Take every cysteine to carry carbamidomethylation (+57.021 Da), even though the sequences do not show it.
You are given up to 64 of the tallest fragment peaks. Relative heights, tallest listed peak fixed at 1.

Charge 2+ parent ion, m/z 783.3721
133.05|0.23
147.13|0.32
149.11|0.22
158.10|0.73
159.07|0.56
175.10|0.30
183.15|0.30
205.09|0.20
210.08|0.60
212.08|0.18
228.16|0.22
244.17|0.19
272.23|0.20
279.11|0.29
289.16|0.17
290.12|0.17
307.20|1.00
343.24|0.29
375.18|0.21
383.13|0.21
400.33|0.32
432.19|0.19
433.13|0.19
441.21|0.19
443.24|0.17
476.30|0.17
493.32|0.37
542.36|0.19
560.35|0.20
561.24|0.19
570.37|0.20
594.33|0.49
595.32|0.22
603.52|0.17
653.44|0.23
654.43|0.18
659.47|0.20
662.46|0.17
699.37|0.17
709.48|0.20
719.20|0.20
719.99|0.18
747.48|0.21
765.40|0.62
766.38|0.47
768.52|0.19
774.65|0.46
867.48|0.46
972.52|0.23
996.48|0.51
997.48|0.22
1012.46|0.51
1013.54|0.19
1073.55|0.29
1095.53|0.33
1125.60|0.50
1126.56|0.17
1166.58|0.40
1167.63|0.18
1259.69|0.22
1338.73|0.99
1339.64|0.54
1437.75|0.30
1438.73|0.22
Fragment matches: 307.20 is y2 | 1338.73 is y12 | 1339.64 is y12 isotope | 996.48 is y8 | 594.33 is y4 | 766.38 is y6 | 867.48 is y7 | 774.65 is precursor-H2O²⁺ | 1166.58 is y10 | 493.32 is y3 | 1095.53 is y9 | 400.33 is b4 | 147.13 is y1 | 1437.75 is y13 | 1073.55 is b11 | 972.52 is b10 | 1438.73 is y13 isotope | 228.16 is b2 | 997.48 is y8 isotope | 1259.69 is b12 | 595.32 is y4 isotope | 709.48 is y5 | 570.37 is b6 | 542.36 is a6 | 1167.63 is y10 isotope | 290.12 is y2-NH3 | 443.24 is a5 | 476.30 is y3-NH3 | 289.16 is y2-H2O | 699.37 is b7
Proposed sequence: KVGDAVETGDTWCK (very strong)
Modified residues: only the fixed ones; Formula: C66H104N18O24S; Calculated mass: 1564.7192 Da; Backbone bonds with an ion: 12 of 13; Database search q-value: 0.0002; Protein's organism: Trypanosoma brucei; Residues whose order the peaks leave open: G3-D4

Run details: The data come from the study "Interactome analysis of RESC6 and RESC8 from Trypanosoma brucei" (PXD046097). Source organism: Trypanosoma brucei. The sample: strain: procyclic form 29-13; material: mitochondrial extract; extract: streptavidin pulldown of biotinylated proteins; genotype: RESC8-TurboID, RESC14 RNAi. The proteins were cleaved with trypsin. Data were collected with HCD fragmentation on Orbitrap Fusion Lumos. Low-resolution MS/MS; allow 0.5 m/z on fragment masses.